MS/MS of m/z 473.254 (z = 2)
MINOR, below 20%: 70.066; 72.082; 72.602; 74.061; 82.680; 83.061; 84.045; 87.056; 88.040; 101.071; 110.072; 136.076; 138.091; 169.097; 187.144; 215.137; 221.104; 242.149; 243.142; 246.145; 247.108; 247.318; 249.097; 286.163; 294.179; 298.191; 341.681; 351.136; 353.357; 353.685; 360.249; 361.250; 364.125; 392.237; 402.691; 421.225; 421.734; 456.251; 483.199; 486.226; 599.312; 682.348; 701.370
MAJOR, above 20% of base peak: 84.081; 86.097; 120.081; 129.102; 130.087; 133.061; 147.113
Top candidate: KNENITIN
How sure: confident
Modifications: none
Chemical formula: C39H68N12O15
Monoisotopic mass: 944.4927 Da
Matched intensity: 49%
Backbone bonds with an ion: 5 of 7
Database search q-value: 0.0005
Order taken from the database: K1-N2, E3-N4
Fragment assignments:
- 74.061: Imm-T
- 84.045: Imm-E-H2O
- 84.081: Imm-K-NH3
- 86.097: Imm-L/I
- 87.056: Imm-N
- 133.061: y1
- 243.142: b2
- 246.145: y2
- 341.681: b6-H2O++
- 486.226: b4
- 599.312: b5
- 682.348: b6-H2O

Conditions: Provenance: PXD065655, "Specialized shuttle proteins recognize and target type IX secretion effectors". The sample material stems from Flavobacterium johnsoniae. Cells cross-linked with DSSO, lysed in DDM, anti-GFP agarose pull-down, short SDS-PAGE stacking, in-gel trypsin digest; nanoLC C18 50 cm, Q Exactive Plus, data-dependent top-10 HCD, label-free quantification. Experimental condition: strain: CJ1827 (streptomycin-resistant derivative of ATCC 17061); material: cell lysate; medium: Casitone Yeast Extract (CYE); extract: anti-GFP co-immunoprecipitation after DSSO cross-linking. The peptides result from digestion with trypsin. Acquisition instrument: Q Exactive Plus. Processing: isotope clusters collapsed and converted to charge 1; other peaks left as measured.